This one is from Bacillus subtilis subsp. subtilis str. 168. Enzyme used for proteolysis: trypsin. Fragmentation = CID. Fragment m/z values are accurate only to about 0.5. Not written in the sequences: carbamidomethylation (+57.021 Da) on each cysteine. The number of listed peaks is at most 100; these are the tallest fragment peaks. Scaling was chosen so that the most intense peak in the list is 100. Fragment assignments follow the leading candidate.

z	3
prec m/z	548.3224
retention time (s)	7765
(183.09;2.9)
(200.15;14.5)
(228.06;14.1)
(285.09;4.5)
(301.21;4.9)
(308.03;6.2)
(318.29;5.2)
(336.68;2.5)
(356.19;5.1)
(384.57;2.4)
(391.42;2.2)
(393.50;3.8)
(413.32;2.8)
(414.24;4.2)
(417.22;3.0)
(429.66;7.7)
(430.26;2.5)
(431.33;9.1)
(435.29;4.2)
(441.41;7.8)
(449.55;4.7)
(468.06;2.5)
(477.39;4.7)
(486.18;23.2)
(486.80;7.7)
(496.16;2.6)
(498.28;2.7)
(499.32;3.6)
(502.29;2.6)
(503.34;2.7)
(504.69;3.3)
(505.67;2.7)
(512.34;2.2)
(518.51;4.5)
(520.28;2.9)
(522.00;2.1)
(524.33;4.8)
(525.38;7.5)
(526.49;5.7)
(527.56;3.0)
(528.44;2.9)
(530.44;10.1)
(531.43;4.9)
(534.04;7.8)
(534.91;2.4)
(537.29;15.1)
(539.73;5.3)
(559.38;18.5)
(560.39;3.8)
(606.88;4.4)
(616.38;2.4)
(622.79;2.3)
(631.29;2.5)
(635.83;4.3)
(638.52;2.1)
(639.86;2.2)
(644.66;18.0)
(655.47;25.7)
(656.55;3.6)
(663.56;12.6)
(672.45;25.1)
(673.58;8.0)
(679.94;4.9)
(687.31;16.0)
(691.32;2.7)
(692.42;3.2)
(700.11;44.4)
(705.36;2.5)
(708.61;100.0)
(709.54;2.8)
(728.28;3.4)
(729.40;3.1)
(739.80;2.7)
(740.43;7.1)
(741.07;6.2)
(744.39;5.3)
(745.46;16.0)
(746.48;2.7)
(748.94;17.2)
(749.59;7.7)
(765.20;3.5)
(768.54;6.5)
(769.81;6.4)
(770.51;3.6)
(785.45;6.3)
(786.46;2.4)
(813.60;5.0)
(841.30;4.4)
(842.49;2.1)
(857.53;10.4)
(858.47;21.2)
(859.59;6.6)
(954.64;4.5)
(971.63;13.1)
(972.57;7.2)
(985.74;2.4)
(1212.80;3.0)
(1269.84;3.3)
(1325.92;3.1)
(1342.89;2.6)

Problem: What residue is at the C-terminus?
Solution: The residue is lysine (K).

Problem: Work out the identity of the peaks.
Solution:
a2 200.15
b2 228.06
b3 285.09
y2-NH3 301.21
y2 318.29
b4 356.19
y3-H2O 413.32
y3 431.33
b5-H2O 435.29
b9++ 486.18
y4 559.38
y4 isotope 560.39
b11++ 606.88
b6 616.38
y10++ 644.66
y5-NH3 655.47
y5-NH3 isotope 656.55
b12++ 663.56
y5 672.45
y5 isotope 673.58
y11++ 679.94
y12++ 708.61
b7 745.46
b7 isotope 746.48
b13++ 748.94
y6-NH3 768.54
b8 858.47
b8 isotope 859.59
b9 971.63
b9 isotope 972.57
b11 1212.80

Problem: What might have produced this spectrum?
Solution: NLGAPYELLLQIK[Carbamyl]K
Estimated probability: 0.90

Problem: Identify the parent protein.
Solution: Pyridoxal 5'-phosphate synthase subunit PdxS (pdxS, P37527), residues 188 to 201.

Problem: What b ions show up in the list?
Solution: b2, b3, b4, b6, b7, b8, b9, b11, b12 and b13.

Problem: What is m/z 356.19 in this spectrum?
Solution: Identity of m/z 356.19: b4 - the first 4 residues (NLGA), charge 1+.